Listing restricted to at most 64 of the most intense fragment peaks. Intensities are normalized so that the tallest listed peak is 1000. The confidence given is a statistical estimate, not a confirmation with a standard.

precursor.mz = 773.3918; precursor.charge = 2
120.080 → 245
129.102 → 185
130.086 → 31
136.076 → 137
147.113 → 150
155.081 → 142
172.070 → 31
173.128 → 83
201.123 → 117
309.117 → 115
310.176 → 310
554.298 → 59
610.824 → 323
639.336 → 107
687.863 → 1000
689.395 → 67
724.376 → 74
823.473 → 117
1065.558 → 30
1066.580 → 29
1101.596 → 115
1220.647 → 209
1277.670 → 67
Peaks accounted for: 147.113 y1; 310.176 y2; 554.298 y4; 823.473 y7; 1066.580 y9; 1220.647 y11; 610.824 y11 2+; 1277.670 y12; 639.336 y12 2+; 687.863 y13 2+; 172.070 b2; 129.102 y1-H2O; 130.086 y1-NH3; 309.117 b4-NH3; 155.081 PG internal; 136.076 imm Y
First choice: GNPGPGGWGVLMIYK - 0.90
Modifications: none
Chemical formula: C72H108N18O18S
Intensity explained: 80%
Bond coverage: 8 of 14
Organism: Pseudomonas putida

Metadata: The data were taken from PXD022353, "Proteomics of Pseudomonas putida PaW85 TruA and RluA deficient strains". The sample under study is from Pseudomonas putida KT2440. Recorded for this sample: strain: PaW85 (KT2440 isogenic); material: whole cells; genotype: wild type; medium: M9 glucose + casamino acids; time: mid-log phase. For digestion, trypsin was used. Instrument used: LTQ Orbitrap XL.